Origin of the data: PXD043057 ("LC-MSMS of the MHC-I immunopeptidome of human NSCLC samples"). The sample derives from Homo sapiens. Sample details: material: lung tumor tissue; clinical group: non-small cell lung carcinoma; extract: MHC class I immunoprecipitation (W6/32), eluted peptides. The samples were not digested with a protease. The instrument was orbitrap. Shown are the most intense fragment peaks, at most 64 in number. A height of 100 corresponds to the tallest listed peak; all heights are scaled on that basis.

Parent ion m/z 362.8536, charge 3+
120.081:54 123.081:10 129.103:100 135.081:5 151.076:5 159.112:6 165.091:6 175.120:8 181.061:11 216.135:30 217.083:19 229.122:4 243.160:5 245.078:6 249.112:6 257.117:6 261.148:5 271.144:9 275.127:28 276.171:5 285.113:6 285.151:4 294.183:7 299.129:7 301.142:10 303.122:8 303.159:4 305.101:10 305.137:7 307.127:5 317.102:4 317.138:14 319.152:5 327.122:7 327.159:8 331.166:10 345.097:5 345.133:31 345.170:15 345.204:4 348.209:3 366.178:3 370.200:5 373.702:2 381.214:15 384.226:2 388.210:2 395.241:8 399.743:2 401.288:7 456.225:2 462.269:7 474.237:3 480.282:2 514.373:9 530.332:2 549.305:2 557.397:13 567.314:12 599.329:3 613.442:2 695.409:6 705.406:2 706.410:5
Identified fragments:
- imm(F), 120.081
- a2+, 217.083
- b2+, 245.078
- y2-H2O+, 276.171
- y2+, 294.183
- y6++, 348.209
- y3+, 381.214
- y4-H2O+, 462.269
- y4+, 480.282
- y5-H2O+, 549.305
- y5+, 567.314
- y6+, 695.409
Suggested sequence: DEFKSVSKF, high, 99%
Modifications: none; Error: -0.3 ppm; Explained intensity: 22%; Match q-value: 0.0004; From protein: UTP--glucose-1-phosphate uridylyltransferase (UGP2, Q16851); Location: 316-324; Taxon: Homo sapiens; Measured neutral mass: 1085.539 Da; Order taken from the database: D1-E2, K8-F9